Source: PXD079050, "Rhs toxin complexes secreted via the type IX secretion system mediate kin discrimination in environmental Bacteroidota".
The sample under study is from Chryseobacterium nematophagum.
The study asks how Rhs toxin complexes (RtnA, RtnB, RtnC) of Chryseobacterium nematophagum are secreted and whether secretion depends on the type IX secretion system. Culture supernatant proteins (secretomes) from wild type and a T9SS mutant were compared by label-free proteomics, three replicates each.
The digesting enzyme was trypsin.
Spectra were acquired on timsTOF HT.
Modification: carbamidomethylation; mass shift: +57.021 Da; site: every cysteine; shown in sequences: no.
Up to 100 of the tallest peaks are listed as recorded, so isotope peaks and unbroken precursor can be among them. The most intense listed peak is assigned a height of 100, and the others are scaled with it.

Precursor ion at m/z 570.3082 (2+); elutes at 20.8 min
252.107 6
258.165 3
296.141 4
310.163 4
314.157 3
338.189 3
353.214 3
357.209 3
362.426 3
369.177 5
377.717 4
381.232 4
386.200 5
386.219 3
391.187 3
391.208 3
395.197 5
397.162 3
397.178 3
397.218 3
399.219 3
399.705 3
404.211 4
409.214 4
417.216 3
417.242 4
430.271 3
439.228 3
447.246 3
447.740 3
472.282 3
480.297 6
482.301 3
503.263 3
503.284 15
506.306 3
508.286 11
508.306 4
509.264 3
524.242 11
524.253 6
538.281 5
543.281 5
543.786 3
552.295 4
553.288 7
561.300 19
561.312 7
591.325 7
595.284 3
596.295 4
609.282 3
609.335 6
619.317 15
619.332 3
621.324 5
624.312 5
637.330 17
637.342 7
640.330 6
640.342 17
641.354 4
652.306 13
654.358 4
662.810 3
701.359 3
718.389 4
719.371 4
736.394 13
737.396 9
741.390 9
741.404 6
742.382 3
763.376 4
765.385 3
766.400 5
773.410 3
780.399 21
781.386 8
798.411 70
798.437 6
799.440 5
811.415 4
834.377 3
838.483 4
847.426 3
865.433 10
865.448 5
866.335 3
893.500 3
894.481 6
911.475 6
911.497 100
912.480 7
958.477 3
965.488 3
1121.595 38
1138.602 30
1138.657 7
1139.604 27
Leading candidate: EVLGTHVEQK
Match confidence: confident, 99%
Modified residues: none | Chemical formula: C49H82N14O17 | Mass error: +3.2 ppm | Cleavages seen: 7 of 9 | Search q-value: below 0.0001
Annotation: y3 at 404.211, y4 at 503.284, y5 at 640.342, y6 at 741.390, y7 at 798.411, y7(2+) at 399.705, y8 at 911.497, b4 at 399.219, b6 at 637.330, b7 at 736.394, b8 at 865.448, y3-H2O at 386.200, y7-H2O at 780.399, y7-NH3 at 781.386, y8-H2O at 893.500, y8-NH3 at 894.481, y8-H2O(2+) at 447.246, y8-NH3(2+) at 447.740, b6-H2O at 619.317, b6-H2O(2+) at 310.163, b7-H2O at 718.389, b8-H2O at 847.426, a6 at 609.335, precursor-H2O(2+) at 561.300, precursor at 1139.604, b7 M+1 at 737.396